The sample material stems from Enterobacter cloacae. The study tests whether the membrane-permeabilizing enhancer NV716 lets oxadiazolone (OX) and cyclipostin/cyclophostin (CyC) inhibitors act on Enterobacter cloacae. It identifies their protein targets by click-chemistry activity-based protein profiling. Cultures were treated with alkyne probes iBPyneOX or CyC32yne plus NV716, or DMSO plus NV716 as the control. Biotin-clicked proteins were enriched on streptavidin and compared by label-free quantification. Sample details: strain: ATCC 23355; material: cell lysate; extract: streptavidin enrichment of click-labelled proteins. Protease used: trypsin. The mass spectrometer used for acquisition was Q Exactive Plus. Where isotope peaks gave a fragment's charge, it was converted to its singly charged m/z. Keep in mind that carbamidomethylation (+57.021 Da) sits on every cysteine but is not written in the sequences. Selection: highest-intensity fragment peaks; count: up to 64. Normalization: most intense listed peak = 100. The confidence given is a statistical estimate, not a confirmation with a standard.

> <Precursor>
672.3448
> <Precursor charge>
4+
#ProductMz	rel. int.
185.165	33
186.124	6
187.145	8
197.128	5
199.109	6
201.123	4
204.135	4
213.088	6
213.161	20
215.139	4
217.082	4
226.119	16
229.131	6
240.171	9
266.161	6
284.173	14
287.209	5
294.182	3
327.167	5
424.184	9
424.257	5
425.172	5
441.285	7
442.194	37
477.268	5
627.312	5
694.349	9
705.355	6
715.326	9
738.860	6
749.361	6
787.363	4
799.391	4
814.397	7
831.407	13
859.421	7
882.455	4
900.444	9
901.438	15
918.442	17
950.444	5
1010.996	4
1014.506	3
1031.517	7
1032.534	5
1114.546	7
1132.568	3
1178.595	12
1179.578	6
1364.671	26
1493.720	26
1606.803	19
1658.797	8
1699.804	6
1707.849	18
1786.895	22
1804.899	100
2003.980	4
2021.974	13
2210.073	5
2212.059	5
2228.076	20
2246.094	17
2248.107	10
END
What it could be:
  VLGK(carb)PQTDPTLEWFLSHCHIHK - very likely, 85%
Modifications: carbamylation on K4
Formula: C122H184N34O33S
Explained intensity: 74%
Bonds covered: 14 of 21
Source protein: Catabolite activator protein (crp, A0A094XFJ0)
Location: 2-23
Organism: Enterobacter cloacae
Residues the ladder does not order: V1-L2, G3-K4, P5-Q6, T7-D8, C18-I20, H21-K22
Fragment assignments:
a2: 185.17
internal-TL-CO: 187.15
internal-TL-H2O: 197.13
internal-PT: 199.11
internal-LS: 201.12
internal-DP: 213.09
b2: 213.16
internal-TL: 215.14
internal-TD: 217.08
internal-PQ: 226.12
internal-GK(carb): 229.13
y2-H2O: 266.16
y2: 284.17
internal-PQT: 327.17
b4-NH3: 424.26
b4: 441.29
internal-PQTD: 442.19
internal-PTLEW: 627.31
y5: 694.35
y18^3+: 749.36
y6: 831.41
y7: 918.44
y16^2+: 1011.00
y8-NH3: 1014.51
y8: 1031.52
y18-H2O^2+: 1114.55
y9: 1178.60
y10: 1364.67
y11: 1493.72
y12: 1606.80
y13: 1707.85
y14-H2O: 1786.90
y14: 1804.90
y18-H2O: 2228.08
y18: 2246.09